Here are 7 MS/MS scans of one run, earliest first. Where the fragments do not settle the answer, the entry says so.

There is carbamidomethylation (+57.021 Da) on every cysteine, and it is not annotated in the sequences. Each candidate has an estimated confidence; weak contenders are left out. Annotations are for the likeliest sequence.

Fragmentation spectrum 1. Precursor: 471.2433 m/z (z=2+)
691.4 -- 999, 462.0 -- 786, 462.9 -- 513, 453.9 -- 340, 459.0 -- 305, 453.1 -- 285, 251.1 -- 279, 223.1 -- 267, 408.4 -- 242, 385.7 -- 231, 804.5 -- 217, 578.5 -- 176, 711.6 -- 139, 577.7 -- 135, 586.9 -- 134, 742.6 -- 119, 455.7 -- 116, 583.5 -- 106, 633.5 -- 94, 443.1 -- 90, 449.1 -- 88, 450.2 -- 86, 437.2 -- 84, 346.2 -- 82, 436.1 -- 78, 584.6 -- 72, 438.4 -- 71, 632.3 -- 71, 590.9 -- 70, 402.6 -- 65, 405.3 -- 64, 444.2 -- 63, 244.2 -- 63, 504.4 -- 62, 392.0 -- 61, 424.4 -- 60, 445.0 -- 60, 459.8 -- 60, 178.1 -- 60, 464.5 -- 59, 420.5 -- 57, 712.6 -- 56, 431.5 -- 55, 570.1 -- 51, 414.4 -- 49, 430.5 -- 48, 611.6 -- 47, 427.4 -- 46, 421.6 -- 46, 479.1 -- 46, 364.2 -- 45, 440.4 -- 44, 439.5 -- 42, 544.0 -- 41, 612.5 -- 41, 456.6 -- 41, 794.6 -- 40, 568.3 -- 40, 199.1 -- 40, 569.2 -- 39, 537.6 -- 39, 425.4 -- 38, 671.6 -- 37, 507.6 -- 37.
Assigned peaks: 223.1 -> a2 | 251.1 -> b2 | 346.2 -> b3-18 or y6(2+) | 364.2 -> b3 | 462.0 -> parent-18(2+) | 578.5 -> y5 | 691.4 -> y6 | 804.5 -> y7
Best hit: HIIDSSNR
Match probability: 0.45
Could also be: HILDSSNR [0.45]
These differ only by I and L, which have the same mass.
Neutral mass: 940.472 Da

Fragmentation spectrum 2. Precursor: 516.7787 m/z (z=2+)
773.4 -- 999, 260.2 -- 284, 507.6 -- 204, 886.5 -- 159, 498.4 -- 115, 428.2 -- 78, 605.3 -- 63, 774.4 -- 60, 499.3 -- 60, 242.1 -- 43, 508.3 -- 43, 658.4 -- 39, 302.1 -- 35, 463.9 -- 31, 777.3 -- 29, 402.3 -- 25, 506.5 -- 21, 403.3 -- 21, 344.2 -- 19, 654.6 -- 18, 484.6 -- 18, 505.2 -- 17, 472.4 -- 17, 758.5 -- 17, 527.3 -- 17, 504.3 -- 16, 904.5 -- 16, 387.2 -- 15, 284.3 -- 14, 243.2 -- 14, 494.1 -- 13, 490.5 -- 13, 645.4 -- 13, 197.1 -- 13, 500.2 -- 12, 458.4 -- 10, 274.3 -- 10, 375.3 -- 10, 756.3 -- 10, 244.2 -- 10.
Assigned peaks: 242.1 -> y2-18 | 260.2 -> y2 | 428.2 -> b4 | 506.5 -> y4 | 507.6 -> parent-18(2+) | 605.3 -> y5 | 658.4 -> b6 | 773.4 -> b7 | 774.4 -> b7 isotope | 777.3 -> y7 | 886.5 -> b8
Best hit: VRGDVMDLK
Match probability: 0.99
Could also be: none in contention
Neutral mass: 1031.543 Da

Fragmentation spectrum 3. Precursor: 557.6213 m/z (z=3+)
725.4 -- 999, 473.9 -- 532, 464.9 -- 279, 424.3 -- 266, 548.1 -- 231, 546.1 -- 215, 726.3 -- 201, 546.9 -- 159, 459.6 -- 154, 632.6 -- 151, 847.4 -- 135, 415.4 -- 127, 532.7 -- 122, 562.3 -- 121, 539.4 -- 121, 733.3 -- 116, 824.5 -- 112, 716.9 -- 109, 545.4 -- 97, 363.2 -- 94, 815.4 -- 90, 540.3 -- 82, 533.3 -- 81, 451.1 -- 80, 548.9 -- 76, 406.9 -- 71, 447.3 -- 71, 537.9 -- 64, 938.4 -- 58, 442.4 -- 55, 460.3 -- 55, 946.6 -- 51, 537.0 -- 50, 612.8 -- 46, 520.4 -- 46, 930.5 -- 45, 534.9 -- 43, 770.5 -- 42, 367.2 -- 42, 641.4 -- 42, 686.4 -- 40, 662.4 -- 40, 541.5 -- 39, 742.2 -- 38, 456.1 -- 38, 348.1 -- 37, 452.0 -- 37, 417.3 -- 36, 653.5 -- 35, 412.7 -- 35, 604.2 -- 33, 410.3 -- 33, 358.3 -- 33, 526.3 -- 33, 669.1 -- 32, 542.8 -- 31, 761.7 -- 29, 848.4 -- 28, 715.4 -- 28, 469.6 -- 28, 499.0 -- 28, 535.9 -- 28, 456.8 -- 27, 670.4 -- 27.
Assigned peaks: 348.1 -> y3 | 363.2 -> y6(2+) | 415.4 -> b9-18(2+) | 424.3 -> b9(2+) | 447.3 -> y4 | 464.9 -> b10-18(2+) | 473.9 -> b10(2+) | 520.4 -> y9(2+) | 533.3 -> a6 | 562.3 -> y5 | 632.6 -> b7 or y12(2+) | 725.4 -> y6 | 726.3 -> y6 isotope | 733.3 -> b8 | 824.5 -> y7 | 847.4 -> b9 | 848.4 -> b9 isotope | 938.4 -> y8 | 946.6 -> b10
Best hit: VGHLPGATNVYDVNSK
Match probability: 0.99
Could also be: none in contention
Neutral mass: 1669.842 Da

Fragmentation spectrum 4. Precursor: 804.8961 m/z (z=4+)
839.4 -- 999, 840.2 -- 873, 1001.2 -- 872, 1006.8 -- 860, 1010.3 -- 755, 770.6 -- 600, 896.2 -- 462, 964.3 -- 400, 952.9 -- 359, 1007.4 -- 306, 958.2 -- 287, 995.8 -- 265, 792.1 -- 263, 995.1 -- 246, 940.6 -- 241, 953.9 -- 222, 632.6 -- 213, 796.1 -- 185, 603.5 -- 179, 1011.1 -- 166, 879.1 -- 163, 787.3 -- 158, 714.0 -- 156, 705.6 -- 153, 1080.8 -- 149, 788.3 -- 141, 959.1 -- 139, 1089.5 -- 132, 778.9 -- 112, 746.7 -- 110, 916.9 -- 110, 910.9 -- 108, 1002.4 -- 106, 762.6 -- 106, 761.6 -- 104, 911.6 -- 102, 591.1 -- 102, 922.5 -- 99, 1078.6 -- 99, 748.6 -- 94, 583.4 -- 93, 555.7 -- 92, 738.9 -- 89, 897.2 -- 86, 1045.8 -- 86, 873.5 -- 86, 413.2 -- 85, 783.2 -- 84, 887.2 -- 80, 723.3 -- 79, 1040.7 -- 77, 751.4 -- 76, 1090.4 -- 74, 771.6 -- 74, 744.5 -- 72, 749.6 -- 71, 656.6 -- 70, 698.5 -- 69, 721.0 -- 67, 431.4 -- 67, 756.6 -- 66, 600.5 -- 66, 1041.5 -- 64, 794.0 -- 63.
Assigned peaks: 583.4 -> b6 | 603.5 -> y5 | 714.0 -> b14(2+) | 761.6 -> b15-18(2+) | 770.6 -> b15(2+) | 796.1 -> y14(2+) | 839.4 -> y15(2+) | 879.1 -> y24(3+) | 887.2 -> y16-18(2+) | 896.2 -> y16(2+) | 952.9 -> y17(2+) | 1006.8 -> y28(3+) | 1010.3 -> y18(2+) | 1040.7 -> b10 | 1045.8 -> y19(2+) | 1089.5 -> y20(2+)
Best hit: AQQAAIKEEASANNLSDTSQEAQEVQEAKK
Match probability: 0.90
Could also be: none in contention
Neutral mass: 3215.555 Da

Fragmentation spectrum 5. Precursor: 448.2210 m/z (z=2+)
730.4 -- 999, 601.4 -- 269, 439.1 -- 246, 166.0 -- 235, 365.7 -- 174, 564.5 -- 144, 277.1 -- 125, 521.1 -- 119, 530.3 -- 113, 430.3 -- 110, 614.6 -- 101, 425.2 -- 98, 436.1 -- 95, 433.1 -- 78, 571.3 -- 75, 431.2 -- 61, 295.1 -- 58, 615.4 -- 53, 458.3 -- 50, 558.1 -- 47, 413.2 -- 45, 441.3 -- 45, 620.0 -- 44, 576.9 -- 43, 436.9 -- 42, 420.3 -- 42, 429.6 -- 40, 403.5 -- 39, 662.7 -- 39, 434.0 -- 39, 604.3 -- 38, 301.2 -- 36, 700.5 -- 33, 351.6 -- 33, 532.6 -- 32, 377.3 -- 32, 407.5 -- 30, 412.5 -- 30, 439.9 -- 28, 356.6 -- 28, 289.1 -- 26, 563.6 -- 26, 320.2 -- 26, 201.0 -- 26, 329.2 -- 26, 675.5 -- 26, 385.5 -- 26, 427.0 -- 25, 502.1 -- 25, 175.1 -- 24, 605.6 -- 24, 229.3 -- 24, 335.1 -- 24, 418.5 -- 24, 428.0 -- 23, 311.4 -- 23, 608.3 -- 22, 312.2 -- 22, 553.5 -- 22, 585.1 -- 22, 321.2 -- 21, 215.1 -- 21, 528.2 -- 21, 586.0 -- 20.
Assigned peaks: 166.0 -> y1 | 277.1 -> y2-18 | 295.1 -> y2 | 365.7 -> b6(2+) | 439.1 -> parent-18(2+) | 530.3 -> b4 | 601.4 -> b5 | 608.3 -> y5 | 730.4 -> b6
Best hit: MRELAEF
Match probability: 0.95
Could also be: none in contention
Neutral mass: 894.427 Da

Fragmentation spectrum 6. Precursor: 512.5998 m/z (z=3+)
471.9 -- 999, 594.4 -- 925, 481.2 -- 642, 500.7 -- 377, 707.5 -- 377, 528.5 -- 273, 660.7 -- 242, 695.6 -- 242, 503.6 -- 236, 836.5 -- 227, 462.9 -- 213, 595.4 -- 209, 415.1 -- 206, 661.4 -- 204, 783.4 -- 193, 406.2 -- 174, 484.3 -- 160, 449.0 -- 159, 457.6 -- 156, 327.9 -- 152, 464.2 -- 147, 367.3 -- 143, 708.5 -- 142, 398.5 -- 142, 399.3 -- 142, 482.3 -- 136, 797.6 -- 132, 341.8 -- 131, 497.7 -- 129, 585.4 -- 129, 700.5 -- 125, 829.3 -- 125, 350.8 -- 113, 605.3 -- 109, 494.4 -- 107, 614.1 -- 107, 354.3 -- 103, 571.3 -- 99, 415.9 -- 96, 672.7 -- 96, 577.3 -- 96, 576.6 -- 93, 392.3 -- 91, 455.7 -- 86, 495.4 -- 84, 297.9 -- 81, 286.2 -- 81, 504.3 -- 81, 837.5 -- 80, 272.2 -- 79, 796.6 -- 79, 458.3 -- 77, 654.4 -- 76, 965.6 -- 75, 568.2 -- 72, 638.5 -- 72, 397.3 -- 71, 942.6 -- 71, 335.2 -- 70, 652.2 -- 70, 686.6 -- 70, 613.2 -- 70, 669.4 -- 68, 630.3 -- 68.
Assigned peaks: 286.2 -> b5(2+) | 297.9 -> y5(2+) | 335.2 -> b3-18 | 341.8 -> b6-18(2+) | 350.8 -> b6(2+) | 354.3 -> y6(2+) | 367.3 -> y3 | 406.2 -> b7-18(2+) | 462.9 -> b8-18(2+) | 471.9 -> b8(2+) | 481.2 -> y4 | 528.5 -> b9(2+) | 571.3 -> b5 | 577.3 -> y5-17 | 585.4 -> b10(2+) | 594.4 -> y5 | 595.4 -> y5 isotope | 614.1 -> b11(2+) | 686.6 -> b12-18(2+) | 695.6 -> b12(2+) | 707.5 -> y6 | 708.5 -> y6 isotope | 829.3 -> b7 | 836.5 -> y7 | 837.5 -> y7 isotope | 942.6 -> b8 | 965.6 -> y8
Best hit: SKHFAEELLNGYK
Match probability: 0.99
Could also be: none in contention
Neutral mass: 1534.778 Da

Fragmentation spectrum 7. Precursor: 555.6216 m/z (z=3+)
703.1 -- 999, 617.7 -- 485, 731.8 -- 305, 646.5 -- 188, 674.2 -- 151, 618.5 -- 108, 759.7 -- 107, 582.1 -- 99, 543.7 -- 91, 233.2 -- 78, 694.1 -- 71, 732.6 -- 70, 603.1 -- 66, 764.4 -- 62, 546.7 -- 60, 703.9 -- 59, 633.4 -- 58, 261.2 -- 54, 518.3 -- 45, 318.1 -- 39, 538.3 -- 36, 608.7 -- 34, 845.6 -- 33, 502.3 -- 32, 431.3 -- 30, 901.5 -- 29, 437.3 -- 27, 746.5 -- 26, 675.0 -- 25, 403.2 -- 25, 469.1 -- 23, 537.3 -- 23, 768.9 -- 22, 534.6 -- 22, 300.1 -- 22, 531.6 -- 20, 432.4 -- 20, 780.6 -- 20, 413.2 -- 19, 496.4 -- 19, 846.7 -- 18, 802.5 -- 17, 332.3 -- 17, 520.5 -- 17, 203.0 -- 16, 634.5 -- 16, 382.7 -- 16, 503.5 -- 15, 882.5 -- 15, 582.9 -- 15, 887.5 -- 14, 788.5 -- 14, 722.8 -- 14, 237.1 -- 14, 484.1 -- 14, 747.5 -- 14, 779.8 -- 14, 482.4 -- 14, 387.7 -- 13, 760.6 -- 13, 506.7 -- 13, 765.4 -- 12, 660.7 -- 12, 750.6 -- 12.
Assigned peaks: 233.2 -> a2 | 261.2 -> b2 | 518.3 -> y5 | 534.6 -> y10(2+) | 633.4 -> y6 | 634.5 -> y6 isotope | 646.5 -> y12(2+) | 703.1 -> y13(2+) | 759.7 -> y14(2+) | 764.4 -> y7 | 765.4 -> y7 isotope | 901.5 -> b8
Best hit: FLLSHGFVMDGEGKK
Match probability: 0.99
Could also be: none in contention
Neutral mass: 1663.843 Da

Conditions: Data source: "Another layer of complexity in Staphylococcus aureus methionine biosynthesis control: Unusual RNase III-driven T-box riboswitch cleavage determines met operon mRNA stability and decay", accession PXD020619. The sample was taken from Staphylococcus aureus subsp. aureus str. Newman. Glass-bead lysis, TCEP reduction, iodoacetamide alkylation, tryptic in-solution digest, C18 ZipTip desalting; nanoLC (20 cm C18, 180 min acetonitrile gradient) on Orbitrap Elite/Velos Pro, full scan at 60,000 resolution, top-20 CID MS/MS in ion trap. Proteolysis: trypsin. Dissociation method: CID. Fragment m/z values are accurate only to about 0.5.